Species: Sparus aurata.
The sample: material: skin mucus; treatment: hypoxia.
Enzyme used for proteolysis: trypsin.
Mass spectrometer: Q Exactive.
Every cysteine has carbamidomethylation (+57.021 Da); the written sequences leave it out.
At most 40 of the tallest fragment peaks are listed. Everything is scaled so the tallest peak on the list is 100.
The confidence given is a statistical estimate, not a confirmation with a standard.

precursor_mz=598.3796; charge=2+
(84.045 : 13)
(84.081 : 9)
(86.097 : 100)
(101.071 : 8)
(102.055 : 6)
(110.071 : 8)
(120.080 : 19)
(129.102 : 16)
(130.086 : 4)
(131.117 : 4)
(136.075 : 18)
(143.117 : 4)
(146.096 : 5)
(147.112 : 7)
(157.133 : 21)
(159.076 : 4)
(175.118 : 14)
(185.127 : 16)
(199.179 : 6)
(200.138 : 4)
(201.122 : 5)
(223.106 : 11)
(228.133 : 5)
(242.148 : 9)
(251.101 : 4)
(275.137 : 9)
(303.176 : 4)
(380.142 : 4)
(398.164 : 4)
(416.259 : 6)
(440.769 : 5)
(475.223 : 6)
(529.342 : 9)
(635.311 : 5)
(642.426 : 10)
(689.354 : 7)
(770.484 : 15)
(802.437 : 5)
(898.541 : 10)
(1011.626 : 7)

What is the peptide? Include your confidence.
AILQQILLQR (0.99)

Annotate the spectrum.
{"84.045": "Q-17 immonium", "86.097": "L/I immonium", "101.071": "Q immonium", "157.133": "a2", "175.118": "y1", "185.127": "b2", "242.148": "int. LQ", "303.176": "y2", "416.259": "y3", "529.342": "y4", "642.426": "y5", "770.484": "y6", "898.541": "y7", "1011.626": "y8"}

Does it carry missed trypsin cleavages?
There are none.

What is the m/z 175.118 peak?
The peak at m/z 175.118 belongs to y1, i.e. the last residue (R), charge 1+.

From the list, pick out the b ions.
b2.

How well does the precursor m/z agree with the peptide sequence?
m/z calculated: 598.3797. Resulting error: -0.2 ppm.